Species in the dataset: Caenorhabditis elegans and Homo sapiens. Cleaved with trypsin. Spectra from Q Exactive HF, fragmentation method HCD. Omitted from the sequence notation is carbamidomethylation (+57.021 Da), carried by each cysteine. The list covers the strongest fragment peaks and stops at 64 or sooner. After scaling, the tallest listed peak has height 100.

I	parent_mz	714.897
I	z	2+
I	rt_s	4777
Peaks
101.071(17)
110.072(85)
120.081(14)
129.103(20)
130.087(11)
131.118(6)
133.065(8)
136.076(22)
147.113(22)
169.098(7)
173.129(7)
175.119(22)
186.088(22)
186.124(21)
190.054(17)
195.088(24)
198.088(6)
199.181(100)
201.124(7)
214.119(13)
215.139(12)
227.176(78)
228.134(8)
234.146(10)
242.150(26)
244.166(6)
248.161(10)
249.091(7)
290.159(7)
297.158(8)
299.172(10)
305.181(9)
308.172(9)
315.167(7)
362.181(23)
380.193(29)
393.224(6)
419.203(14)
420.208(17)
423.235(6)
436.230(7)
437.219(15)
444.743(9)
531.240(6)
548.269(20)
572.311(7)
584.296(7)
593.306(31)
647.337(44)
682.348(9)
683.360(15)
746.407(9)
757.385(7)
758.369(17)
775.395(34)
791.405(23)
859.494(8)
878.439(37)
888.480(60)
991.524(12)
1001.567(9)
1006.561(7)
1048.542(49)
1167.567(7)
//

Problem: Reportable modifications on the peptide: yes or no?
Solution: Nope.

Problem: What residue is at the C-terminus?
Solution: K (lysine).

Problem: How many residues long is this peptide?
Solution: Length: 14 residues.

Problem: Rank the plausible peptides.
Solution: {"ITAHFIAAGGEITK": 0.99}

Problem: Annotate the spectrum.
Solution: 147.113 = y1 +K, 248.161 = y2 +T, 746.407 = y8, 859.494 = y9 +I, 1006.561 = y10 +F, 572.311 = y11++ +H, 215.139 = b2 +IT, 423.235 = b4 +AH, 129.103 = y1-H2O, 130.087 = y1-NH3, 110.072 = immonium H, 120.081 = immonium F

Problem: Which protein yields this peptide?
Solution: Activin_recp domain-containing protein (CELE_K12B6.9, Q6A597, Caenorhabditis elegans), residues 75 to 88.